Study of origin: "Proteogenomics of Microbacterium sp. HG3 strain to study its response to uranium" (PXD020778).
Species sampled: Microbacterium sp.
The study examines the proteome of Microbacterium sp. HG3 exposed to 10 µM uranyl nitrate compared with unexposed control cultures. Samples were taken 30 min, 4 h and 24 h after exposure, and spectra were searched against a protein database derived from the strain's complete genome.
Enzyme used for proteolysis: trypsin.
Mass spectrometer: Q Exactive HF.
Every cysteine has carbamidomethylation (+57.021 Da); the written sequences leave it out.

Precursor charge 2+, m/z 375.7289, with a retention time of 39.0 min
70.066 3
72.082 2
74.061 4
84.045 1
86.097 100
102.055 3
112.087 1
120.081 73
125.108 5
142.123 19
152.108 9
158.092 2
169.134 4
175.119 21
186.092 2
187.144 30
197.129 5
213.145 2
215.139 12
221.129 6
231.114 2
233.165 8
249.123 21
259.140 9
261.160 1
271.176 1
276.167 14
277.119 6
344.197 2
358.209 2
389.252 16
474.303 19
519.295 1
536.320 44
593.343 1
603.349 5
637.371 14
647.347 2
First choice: AAKFSVK (about even, 60%); alternatively anything else (about even, 40%)
Measured neutral mass: 749.443 Da
Assignments: b3 at 271.176 | imm(V) at 72.082 | imm(F) at 120.081